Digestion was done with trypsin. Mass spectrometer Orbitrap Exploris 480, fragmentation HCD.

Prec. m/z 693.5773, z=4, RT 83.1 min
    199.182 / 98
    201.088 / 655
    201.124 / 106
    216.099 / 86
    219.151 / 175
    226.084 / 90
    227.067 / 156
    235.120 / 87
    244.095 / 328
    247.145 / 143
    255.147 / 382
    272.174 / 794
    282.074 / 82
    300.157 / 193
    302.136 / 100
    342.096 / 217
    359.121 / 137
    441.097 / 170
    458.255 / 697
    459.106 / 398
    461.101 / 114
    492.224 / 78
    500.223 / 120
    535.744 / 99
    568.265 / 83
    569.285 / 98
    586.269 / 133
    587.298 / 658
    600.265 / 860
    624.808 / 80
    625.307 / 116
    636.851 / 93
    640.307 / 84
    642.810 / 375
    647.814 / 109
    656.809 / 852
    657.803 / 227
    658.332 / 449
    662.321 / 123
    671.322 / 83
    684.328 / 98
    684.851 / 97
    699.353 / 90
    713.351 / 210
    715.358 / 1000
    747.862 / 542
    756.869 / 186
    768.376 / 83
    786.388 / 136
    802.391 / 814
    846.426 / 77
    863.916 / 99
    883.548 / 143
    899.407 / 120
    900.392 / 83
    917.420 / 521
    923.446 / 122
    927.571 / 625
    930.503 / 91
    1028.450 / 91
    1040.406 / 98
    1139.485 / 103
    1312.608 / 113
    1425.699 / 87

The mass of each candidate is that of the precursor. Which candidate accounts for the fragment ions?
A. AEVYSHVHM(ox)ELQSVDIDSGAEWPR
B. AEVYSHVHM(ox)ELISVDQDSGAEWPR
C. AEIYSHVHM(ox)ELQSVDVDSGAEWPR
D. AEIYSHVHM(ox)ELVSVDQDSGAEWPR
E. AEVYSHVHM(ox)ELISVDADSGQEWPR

B, namely AEVYSHVHM(ox)ELISVDQDSGAEWPR. Matched b and y ions per candidate: 15 for A, 19 for B, 8 for C, 12 for D and 16 for E.

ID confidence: 0.99
Assignments:
m/z 272.174: y2 +PR
m/z 458.255: y3 +W
m/z 587.298: y4 +E
m/z 658.332: y5 +A
m/z 715.358: y6 +G
m/z 802.391: y7 +S
m/z 917.420: y8 +D
m/z 201.088: b2 +AE
m/z 300.157: b3 +V
m/z 786.388: b7
m/z 923.446: b8 +H
m/z 535.744: b9++ +M(ox)
m/z 600.265: b10++ +E
m/z 1312.608: b11 +L
m/z 656.809: b11++
m/z 1425.699: b12 +I
m/z 713.351: b12++
m/z 756.869: b13++ +S
m/z 863.916: b15++ +VD
m/z 255.147: y2-NH3
m/z 569.285: y4-H2O
m/z 899.407: y8-H2O
m/z 900.392: y8-NH3
m/z 1028.450: y9-NH3
m/z 768.376: b7-H2O
m/z 747.862: b13-H2O++
m/z 201.124: int IS
m/z 216.099: int SGA
m/z 244.095: int DQ
m/z 302.136: int SVD
m/z 359.121: int DQD